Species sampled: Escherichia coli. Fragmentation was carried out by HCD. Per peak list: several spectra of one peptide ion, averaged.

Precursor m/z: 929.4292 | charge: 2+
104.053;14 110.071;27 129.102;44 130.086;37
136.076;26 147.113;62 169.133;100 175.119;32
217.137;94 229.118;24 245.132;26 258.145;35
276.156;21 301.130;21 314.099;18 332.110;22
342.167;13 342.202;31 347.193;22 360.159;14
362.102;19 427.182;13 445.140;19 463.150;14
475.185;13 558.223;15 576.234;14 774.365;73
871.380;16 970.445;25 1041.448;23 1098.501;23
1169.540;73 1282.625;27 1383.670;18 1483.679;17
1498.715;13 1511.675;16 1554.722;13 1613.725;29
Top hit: LMDDTIAQVQTSGEAEK + a sodium ion in place of a proton (+21.982 Da) (site open)
Chance of being right: 99%
Other contenders: -
Protein: Glutamate/aspartate import solute-binding protein (gltI, P37902)
Protein positions: 248-264
Ions assigned: immonium M at 104.053; y1-H2O+ at 129.102; y1-NH3+ at 130.086; y1+ at 147.113; a2+ at 217.137; b2+ at 245.132; y2-H2O+ at 258.145; y2+ at 276.156; internal-DDT-H2O at 314.099; internal-DDT at 332.110; y3+ at 347.193; b3+ at 360.159; internal-MDD at 362.102; internal-MDDT at 463.150; b4+ at 475.185; b5-H2O+ at 558.223; b5+ at 576.234; y8+ at 871.380; y9+ at 970.445; y10+ at 1098.501; y11+ at 1169.540; y12+ at 1282.625; y13+ at 1383.670; a14+ at 1483.679; b14+ at 1511.675; y15+ at 1613.725